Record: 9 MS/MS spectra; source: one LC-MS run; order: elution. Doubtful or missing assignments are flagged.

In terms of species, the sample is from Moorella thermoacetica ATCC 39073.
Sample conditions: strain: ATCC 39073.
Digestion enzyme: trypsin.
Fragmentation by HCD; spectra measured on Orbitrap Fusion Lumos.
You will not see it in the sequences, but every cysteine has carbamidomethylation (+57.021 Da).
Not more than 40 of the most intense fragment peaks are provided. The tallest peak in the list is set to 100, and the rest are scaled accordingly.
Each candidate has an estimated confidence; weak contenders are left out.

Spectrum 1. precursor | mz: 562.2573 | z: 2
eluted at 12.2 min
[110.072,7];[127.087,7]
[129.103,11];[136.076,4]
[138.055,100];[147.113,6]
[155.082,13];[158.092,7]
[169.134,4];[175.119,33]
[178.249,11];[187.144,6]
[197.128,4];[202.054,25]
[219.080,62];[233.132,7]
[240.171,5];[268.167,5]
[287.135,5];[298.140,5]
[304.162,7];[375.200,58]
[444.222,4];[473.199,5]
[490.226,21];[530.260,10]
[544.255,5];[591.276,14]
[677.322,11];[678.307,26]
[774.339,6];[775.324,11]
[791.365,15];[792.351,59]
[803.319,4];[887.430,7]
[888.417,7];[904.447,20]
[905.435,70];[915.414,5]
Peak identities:
y1	175.119
y2	304.162
y3	375.200
y4	490.226
y5	591.276
y6	678.307
y7	792.351
y8	905.435
b2	219.080
y1-NH3	158.092
y2-NH3	287.135
y4-NH3	473.199
y7-H2O	774.339
y7-NH3	775.324
y8-H2O	887.430
b2-CH4SO	155.082
b3-CH4SO	268.167
b8-NH3	803.319
prec-CH4SO^2	530.260
Assignment: AM(ox)INSTN(deam)AER
Match probability: 99%
Elemental formula: C43H74N14O19S
Explained intensity: 61%
Precursor neutral mass: 1122.500 Da

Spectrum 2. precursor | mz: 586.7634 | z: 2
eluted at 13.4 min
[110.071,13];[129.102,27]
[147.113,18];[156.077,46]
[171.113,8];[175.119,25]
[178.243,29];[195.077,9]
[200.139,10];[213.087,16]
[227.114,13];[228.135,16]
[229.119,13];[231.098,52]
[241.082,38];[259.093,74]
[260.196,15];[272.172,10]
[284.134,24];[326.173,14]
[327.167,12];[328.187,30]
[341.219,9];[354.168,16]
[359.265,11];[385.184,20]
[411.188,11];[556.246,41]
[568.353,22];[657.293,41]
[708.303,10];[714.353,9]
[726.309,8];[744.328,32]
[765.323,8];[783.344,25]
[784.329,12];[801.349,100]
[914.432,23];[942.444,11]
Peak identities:
y1	156.077
y2	227.114
y3	284.134
y4	385.184
y6	556.246
y7	657.293
y8	744.328
y9	801.349
y10	914.432
b2	259.093
y8-H2O	726.309
y9-H2O	783.344
y9-NH3	784.329
b2-H2O	241.082
b3-H2O	354.168
b4-H2O	411.188
a2	231.098
internal IG	171.113
H immonium	110.071
Assignment: EEIGSTGNTGAH
Match probability: 99%
Elemental formula: C46H73N15O21
Explained intensity: 65%
Precursor neutral mass: 1171.512 Da
Termini: one end was not made by the enzyme

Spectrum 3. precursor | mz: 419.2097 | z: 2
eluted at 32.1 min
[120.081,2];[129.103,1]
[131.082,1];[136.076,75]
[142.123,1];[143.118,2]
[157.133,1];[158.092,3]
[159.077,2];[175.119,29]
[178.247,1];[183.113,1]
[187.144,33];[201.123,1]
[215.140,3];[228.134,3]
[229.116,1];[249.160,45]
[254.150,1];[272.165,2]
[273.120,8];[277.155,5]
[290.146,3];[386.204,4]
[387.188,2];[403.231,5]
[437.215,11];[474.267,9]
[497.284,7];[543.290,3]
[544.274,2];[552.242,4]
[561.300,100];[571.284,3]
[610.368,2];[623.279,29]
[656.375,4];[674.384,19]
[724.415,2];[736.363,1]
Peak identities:
y1	175.119
y2	290.146
y3	437.215
y4	552.242
y5	623.279
y6	736.363
b2	215.140
y1-NH3	158.092
y2-NH3	273.120
a2	187.144
F immonium	120.081
Assignment: TIADFDR
Match probability: 99%
Elemental formula: C36H56N10O13
Explained intensity: 29%
Precursor neutral mass: 836.405 Da
Termini: one end was not made by the enzyme

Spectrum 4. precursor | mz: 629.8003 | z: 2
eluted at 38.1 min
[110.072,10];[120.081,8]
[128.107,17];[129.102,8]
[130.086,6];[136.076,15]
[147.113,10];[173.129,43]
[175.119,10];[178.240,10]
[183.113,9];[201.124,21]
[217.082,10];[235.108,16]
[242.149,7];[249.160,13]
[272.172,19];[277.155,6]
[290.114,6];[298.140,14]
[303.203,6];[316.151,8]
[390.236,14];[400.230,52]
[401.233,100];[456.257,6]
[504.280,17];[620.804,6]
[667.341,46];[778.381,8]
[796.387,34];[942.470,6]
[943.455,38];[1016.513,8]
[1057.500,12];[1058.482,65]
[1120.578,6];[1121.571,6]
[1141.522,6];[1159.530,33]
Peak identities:
y1	147.113
y3	303.203
y4	390.236
y5	504.280
y6	667.341
y7	796.387
y8	943.455
y9	1058.482
y10	1159.530
b2	201.124
b3	316.151
y1-H2O	129.102
y1-NH3	130.086
y7-H2O	778.381
y10-H2O	1141.522
b2-H2O	183.113
b3-H2O	298.140
a2	173.129
internal TD	217.082
F immonium	120.081
Y immonium	136.076
Assignment: VTDFQ(deam)YNSGVK
Match probability: 99%
Elemental formula: C56H83N13O20
Explained intensity: 57%
Precursor neutral mass: 1257.586 Da

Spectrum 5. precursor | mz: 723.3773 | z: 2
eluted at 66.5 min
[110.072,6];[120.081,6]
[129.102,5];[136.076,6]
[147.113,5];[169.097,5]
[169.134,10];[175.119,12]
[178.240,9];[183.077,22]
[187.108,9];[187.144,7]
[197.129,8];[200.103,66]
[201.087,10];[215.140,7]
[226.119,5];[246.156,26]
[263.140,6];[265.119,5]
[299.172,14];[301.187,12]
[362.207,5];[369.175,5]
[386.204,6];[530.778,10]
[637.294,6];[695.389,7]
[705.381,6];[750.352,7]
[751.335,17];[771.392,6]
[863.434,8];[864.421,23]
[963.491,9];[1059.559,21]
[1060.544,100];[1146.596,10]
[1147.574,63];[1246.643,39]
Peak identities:
y1	175.119
y2	246.156
y5	637.294
y6	751.335
y7	864.421
y8	963.491
y9	1060.544
y9^2	530.778
y10	1147.574
y11	1246.643
b2	200.103
b3	299.172
b4	386.204
b2-NH3	183.077
b4-NH3	369.175
internal VS-H2O	169.097
internal PV-CO	169.134
internal VS	187.108
internal PV	197.129
F immonium	120.081
Assignment: AQVSPVLNFEN(deam)AR
Match probability: 95%
Elemental formula: C63H100N18O21
Explained intensity: 75%
Precursor neutral mass: 1444.740 Da

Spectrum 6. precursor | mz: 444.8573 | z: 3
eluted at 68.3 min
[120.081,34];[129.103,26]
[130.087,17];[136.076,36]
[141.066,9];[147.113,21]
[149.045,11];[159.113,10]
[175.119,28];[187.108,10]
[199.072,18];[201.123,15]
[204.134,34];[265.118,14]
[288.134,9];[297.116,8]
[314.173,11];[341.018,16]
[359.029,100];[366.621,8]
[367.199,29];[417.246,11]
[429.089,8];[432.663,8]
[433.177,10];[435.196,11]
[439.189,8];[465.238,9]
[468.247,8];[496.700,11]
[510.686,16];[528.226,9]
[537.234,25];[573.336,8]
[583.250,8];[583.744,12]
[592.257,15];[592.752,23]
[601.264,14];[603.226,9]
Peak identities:
y1	175.119
y3	417.246
y5	573.336
y9^2	537.234
y10^2	601.264
y9-H2O^2	528.226
y10-H2O^2	592.257
y10-NH3^2	592.752
F immonium	120.081
Assignment: MQADFEGVLER, carrying a calcium ion in place of two protons (+37.947 Da) at an undetermined site
Match probability: 90%
Precursor neutral mass: 1331.550 Da

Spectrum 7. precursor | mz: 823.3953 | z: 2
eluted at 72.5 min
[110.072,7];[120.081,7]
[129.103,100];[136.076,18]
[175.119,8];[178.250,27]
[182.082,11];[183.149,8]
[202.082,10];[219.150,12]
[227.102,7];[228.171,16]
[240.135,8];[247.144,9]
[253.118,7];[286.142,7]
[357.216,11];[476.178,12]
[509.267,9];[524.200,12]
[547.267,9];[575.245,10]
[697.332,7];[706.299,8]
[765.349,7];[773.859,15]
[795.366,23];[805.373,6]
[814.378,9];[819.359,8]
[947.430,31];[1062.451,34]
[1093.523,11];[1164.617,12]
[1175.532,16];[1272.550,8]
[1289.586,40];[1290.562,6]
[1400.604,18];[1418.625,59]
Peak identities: none
Assignment: none found
Precursor neutral mass: 1644.776 Da

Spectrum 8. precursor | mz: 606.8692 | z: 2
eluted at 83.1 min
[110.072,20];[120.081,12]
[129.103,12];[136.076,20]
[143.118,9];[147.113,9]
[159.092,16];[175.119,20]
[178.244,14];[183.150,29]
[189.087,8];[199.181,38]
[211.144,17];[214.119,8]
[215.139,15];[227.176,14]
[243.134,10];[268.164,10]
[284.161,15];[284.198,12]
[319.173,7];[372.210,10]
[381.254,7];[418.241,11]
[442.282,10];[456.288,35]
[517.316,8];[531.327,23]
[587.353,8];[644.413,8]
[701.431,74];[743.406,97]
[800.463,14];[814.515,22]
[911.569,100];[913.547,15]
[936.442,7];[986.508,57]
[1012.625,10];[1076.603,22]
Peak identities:
y1	175.119
y3	319.173
y4	418.241
y5	531.327
y6	644.413
y7	701.431
y8	814.515
y9	911.569
y9^2	456.288
b2	189.087
b3-H2O	284.161
internal PIG	268.164
internal IGI	284.198
internal LPIG	381.254
Assignment: STLPIGILVSGR
Match probability: 99%
Elemental formula: C54H97N15O16
Explained intensity: 42%
Precursor neutral mass: 1211.724 Da
Termini: one end was not made by the enzyme

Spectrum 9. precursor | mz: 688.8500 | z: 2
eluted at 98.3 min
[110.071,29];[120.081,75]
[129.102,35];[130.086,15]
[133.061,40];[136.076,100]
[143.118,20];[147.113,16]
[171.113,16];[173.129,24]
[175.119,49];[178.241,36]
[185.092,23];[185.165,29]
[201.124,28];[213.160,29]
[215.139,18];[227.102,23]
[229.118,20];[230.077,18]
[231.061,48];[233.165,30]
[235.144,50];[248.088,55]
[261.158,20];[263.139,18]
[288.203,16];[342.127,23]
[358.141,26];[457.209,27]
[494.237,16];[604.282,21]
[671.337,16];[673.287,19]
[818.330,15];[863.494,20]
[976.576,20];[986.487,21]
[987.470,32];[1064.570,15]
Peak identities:
y1	133.061
y2	248.088
b2	213.160
y2-H2O	230.077
y2-NH3	231.061
a2	185.165
internal PEM	358.141
internal PEMV	457.209
internal PEMVF	604.282
F immonium	120.081
Assignment: VLAQPEMVFIDN with an M+1 precursor
Match probability: 65%
Could also be: anything else - 35%
Precursor neutral mass: 1375.685 Da (M+1 peak)